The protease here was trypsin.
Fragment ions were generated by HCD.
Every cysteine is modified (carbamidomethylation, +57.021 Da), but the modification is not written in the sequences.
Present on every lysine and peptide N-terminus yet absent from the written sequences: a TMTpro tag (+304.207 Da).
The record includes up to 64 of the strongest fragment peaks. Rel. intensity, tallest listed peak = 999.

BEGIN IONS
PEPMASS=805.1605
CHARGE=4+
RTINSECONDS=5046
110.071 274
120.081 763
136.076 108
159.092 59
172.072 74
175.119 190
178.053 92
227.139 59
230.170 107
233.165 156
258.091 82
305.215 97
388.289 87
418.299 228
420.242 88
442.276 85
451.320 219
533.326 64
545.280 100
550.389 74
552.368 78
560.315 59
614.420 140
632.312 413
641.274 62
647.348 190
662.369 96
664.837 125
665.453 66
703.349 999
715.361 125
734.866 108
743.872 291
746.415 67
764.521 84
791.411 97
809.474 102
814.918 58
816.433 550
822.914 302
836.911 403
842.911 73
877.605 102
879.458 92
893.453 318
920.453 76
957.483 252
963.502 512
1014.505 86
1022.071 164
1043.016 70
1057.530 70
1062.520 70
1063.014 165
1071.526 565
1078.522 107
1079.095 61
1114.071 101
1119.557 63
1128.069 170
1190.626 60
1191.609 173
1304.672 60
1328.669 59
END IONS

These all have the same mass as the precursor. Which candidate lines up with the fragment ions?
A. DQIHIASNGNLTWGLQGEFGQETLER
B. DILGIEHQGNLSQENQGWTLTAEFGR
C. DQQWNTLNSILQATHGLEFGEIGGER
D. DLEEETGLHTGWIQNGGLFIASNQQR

Candidate D, DLEEETGLHTGWIQNGGLFIASNQQR. The matched b and y ions number 3 for A, 3 for B, 6 for C and 26 for D.

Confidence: very high
Ions assigned: 175.119 y(1), 545.280 y(4), 632.312 y(5), 703.349 y(6), 816.433 y(7), 963.502 y(8), 1190.626 y(11), 1304.672 y(12), 420.242 b(1), 533.326 b(2), 662.369 b(3), 791.411 b(4), 920.453 b(5), 1078.522 b(7), 1191.609 b(8), 1328.669 b(9), 664.837 b(9)^2, 715.361 b(10)^2, 743.872 b(11)^2, 836.911 b(12)^2, 893.453 b(13)^2, 957.483 b(14)^2, 1014.505 b(15)^2, 1043.016 b(16)^2, 1071.526 b(17)^2, 1128.069 b(18)^2, 734.866 b(11)-18^2, 1062.520 b(17)-18^2, 1063.014 b(17)-17^2, 1119.557 b(18)-17^2, 172.072 internal-NG, 110.071 H immonium, 120.081 F immonium, 159.092 W immonium, 305.215 tag ion